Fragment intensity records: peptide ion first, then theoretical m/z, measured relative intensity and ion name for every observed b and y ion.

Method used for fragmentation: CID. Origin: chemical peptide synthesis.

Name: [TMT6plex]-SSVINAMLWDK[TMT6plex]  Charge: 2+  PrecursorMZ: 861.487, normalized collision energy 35
317.202	8	b1
376.276	100	y1
404.234	22	b2
491.303	31	y2
503.303	37	b3
616.387	37	b4
659.873	3	y9^2
677.382	48	y3
730.430	38	b5
790.466	32	y4
801.467	39	b6
921.507	30	y5
932.507	45	b7
992.544	24	y6
1045.591	48	b8
1106.587	46	y7
1219.671	42	y8
1231.671	19	b9
1318.739	7	y9
1346.698	99	b10
1405.771	12	y10

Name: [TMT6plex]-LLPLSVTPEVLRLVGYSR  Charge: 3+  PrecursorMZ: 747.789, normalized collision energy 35
343.254	20	b1
425.214	1	y3
456.338	22	b2
482.236	5	y4
531.825	11	y9^2
553.391	2	b3
581.304	4	y5
596.346	1	y10^2
644.872	3	y11^2
666.475	6	b4
694.388	7	y6
695.396	6	y12^2
753.507	4	b5
774.490	5	b12^2
788.446	6	y14^2
831.032	2	b13^2
844.988	4	y15^2
850.489	1	y7
852.576	6	b6
880.566	5	b14^2
893.515	100	y16^2
909.077	5	b15^2
950.057	39	y17^2
953.623	8	b7
963.573	1	y8
990.608	4	b16^2
1034.124	7	b17^2
1062.642	1	y9
1179.719	3	b9
1288.737	1	y11

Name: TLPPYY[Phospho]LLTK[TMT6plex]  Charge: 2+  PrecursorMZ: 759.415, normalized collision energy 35
376.276	6	y1
477.323	1	y2
603.822	5	y7^2
652.349	100	y8^2
703.492	1	y4
1206.637	1	y7

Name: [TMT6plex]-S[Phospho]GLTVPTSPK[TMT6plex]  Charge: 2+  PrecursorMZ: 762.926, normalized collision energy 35
376.276	18	y1
397.169	12	b1
454.190	2	b2
473.328	100	y2
560.361	34	y3
567.274	21	b3
661.408	7	y4
668.322	8	b4
758.461	2	y5
767.390	3	b5
857.529	24	y6
958.577	22	y7
965.491	3	b7
1052.523	2	b8
1071.661	2	y8
1128.683	23	y9
1149.575	2	b9